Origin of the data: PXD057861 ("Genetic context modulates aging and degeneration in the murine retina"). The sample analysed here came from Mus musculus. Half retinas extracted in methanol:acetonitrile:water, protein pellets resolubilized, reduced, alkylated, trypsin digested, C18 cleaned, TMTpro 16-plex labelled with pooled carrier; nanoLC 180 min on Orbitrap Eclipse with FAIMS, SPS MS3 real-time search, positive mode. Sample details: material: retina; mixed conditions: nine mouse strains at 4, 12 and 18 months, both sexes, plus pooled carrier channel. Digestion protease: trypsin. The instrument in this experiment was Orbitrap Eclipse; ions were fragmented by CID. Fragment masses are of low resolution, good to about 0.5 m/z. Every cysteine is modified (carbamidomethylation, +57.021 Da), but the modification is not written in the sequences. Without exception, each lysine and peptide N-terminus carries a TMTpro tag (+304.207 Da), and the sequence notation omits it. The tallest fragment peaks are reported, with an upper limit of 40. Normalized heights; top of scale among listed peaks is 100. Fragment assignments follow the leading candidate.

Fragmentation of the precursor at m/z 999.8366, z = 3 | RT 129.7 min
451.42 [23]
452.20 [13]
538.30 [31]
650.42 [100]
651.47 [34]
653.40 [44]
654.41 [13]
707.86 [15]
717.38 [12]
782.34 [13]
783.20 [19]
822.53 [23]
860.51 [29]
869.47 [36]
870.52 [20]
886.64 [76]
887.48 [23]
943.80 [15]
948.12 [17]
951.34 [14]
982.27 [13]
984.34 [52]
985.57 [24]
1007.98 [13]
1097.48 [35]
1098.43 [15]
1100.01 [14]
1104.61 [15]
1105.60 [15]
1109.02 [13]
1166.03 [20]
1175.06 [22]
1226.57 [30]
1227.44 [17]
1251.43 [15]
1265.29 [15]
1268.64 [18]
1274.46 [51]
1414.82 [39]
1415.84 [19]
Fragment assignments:
y1: 451.42
y2: 538.30
y3: 653.40
y4: 782.34
y5: 869.47
y6: 984.34
y7: 1097.48
y8: 1226.57
b3: 650.42
b5: 860.51
b7: 1104.61
b9: 1414.82
b9^2: 707.86
b12^2: 886.64
b13^2: 951.34
b14^2: 1007.98
b16^2: 1109.02
b19^2: 1274.46
b19-H2O^2: 1265.29
y17-NH3^2 or y17-H2O^2: 1166.03
b3+i: 651.47
y3+i: 654.41
y5+i: 870.52
y7+i: 1098.43
y8+i: 1227.44
b9+i: 1415.84
Proposed peptides:
1) VFVPIEDYFNNEELDSEDSK 99%
Chemical formula: C122[13C]14H203N25[15N]4O46 | Error: +3.1 ppm | Intensity explained: 76% | Backbone bonds with an ion: 12 of 19 | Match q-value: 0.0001 | Source protein: Origin recognition complex subunit 3 (Orc3, Q9JK30) | Protein positions: 29-48 | Protein's organism: Mus musculus | Measured neutral mass: 2996.488 Da